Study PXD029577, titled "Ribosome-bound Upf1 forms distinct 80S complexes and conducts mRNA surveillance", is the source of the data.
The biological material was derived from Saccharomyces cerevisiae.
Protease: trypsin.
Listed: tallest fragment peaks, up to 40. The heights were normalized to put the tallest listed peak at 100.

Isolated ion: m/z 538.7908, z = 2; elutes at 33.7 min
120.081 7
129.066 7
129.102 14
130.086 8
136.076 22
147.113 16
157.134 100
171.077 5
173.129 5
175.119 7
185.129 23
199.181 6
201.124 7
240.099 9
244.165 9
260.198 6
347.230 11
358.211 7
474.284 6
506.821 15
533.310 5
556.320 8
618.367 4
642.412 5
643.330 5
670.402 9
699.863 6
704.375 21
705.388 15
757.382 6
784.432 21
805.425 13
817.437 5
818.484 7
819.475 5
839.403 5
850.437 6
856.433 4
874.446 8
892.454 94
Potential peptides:
#1 AISTGNWSLK - 99%
Modified residues: none
Formula: C48H77N13O15
Calculated monoisotopic mass: 1075.5662 Da
Precursor error: +0.8 ppm
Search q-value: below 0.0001
From protein: DNA-directed RNA polymerase III subunit RPC2 (RET1, P22276)
Protein positions: 436-445
Annotation:
y1-H2O 129.10
y1-NH3 130.09
y1 147.11
a2 157.13
int. IS-CO 173.13
b2 185.13
int. IS 201.12
a3 244.17
y2 260.20
y3 347.23
y4 533.31
y6 704.38
y7 805.43
y8-H2O 874.45
y8 892.45